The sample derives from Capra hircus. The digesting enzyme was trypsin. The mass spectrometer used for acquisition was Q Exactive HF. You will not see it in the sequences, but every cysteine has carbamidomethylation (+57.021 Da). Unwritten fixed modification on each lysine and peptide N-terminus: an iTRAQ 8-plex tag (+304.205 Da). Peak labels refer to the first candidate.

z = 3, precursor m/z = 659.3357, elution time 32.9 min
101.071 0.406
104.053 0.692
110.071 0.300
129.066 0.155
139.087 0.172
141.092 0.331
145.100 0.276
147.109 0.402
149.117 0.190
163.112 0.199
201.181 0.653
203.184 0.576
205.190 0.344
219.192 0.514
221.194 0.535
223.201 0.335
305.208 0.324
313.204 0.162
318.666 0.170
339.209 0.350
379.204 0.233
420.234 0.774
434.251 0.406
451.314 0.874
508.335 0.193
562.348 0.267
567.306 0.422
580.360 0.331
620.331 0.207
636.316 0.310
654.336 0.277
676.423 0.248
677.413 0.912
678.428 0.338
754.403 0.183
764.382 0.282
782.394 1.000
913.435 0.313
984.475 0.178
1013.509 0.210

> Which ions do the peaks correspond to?
y_1 451.314
y_2 580.360
y_3 677.413
y_3 2+ 339.209
b_1 420.234
b_2 567.306
b_3 654.336
b_4 782.394
b_5 913.435
b_6 984.475
y_2-H2O 562.348
b_4-H2O 764.382
a_4 754.403
imm Q 101.071
imm M 104.053

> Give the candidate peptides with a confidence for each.
DFSQMASNNPEK - 0.99

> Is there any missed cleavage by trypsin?
Count: 0.

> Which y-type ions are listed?
y1, y2 and y3.

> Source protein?
Arf-GAP with coiled-coil, ANK repeat and PH domain-containing protein (ACAP2, A0A452FRK0), residues 802 to 813; number of other genes with the same peptide: 1.

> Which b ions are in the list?
b1, b2, b3, b4, b5 and b6.